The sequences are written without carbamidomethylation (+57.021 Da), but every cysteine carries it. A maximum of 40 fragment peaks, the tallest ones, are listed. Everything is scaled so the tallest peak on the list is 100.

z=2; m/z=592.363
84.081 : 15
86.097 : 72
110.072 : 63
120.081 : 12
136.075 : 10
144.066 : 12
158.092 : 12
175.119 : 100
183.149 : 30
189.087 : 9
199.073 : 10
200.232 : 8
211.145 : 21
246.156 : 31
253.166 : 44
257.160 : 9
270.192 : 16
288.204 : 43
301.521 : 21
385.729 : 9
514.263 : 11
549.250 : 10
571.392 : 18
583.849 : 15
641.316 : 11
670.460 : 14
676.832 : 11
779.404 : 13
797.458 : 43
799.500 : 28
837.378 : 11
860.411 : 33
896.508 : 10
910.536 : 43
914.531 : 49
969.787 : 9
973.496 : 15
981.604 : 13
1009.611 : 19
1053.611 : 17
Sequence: IRDEVLALVR (prob. 0.99)
Calculated monoisotopic mass: 1182.7085 Da; Explained intensity: 56%; Source protein: Phosphomannomutase/phosphoglucomutase (OGH68_13780, A0ABY6I626); Location: 443-452; Protein's organism: Streptomyces peucetius; Order not shown by the fragments: I1-R2, L6-A7
Fragment assignments: y1 175.119, y5 571.392, y6 670.460, y7 799.500, y8 914.531, b2 270.192, b4 514.263, b7 797.458, b8 910.536, b9 1009.611, y1-NH3 158.092, y2-NH3 257.160, y9-NH3 1053.611, b2-NH3 253.166, a9 981.604, precursor-NH3^2 583.849, Imm-L/I 86.097

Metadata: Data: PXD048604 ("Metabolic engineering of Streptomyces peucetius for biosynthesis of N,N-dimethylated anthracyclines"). Sample source (organism): Streptomyces peucetius subsp. caesius. Proteolytic enzyme: trypsin. Run on Q Exactive HF, fragmented with HCD.